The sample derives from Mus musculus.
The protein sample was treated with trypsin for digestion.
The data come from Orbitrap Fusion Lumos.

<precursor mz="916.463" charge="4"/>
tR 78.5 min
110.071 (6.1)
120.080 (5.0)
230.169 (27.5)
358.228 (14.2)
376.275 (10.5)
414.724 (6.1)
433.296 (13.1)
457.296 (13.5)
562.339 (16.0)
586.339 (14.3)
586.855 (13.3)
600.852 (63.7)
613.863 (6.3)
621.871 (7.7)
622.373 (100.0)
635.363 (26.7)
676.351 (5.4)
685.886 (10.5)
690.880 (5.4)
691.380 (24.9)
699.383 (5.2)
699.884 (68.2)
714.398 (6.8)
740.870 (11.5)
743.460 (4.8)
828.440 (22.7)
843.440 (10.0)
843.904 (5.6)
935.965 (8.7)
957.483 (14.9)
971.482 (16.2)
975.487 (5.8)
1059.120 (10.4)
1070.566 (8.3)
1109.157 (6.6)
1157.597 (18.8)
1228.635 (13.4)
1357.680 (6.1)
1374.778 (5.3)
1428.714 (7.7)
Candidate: [+229.1629]-QVEQEK[+229.1629]C[+47.9847]ELQAALEEAEASLEHEEGK[+229.1629] (confidence 0.45); else [+229.1629]-QVEQEK[+229.1629]C[+47.9847]EIQAALEEAEASLEHEEGK[+229.1629] (confidence 0.45)
I/L variants: identical fragment masses.
Ions assigned for the first candidate: b6²⁺ = 600.852; intact tag = 230.169; y4 = 691.380; y5 = 828.440; y8 = 1157.597; y16²⁺ = 971.482; y3 = 562.339; y6 = 957.483; b3 = 586.339; b1 = 358.228; b2 = 457.296; y9 = 1228.635; y2 = 433.296; b8²⁺ = 740.870; y1 = 376.275; b5 = 843.440; y15²⁺ = 935.965; y7 = 1070.566; y11 = 1428.714; b4 = 714.398; y10 = 1357.680; y5²⁺ = 414.724; imm. H = 110.071; y13²⁺ = 843.904; b7²⁺ = 676.351